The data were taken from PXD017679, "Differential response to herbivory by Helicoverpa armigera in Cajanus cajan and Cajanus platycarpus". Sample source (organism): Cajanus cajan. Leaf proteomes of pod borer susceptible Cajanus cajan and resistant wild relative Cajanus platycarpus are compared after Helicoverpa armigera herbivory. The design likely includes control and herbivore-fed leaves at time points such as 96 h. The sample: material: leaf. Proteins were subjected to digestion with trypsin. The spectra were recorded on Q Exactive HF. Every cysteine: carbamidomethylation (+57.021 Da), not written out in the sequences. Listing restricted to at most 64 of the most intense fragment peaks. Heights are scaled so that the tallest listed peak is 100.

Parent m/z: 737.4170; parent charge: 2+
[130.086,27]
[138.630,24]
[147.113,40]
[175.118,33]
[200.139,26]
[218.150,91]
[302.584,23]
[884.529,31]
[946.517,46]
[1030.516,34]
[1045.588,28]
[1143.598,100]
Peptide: KGDKVGSSEAALLAK [probable, 90%]
Mods: none
Error: -0.3 ppm
Bond coverage: 6 of 14
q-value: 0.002
Observed mass: 1472.819 Da
Residues whose order the peaks leave open: K1-K4, G6-A11
Assignments:
147.113 y1
218.150 y2
946.517 y10
1045.588 y11
1030.516 b11
1143.598 b12
130.086 y1-NH3
200.139 y2-H2O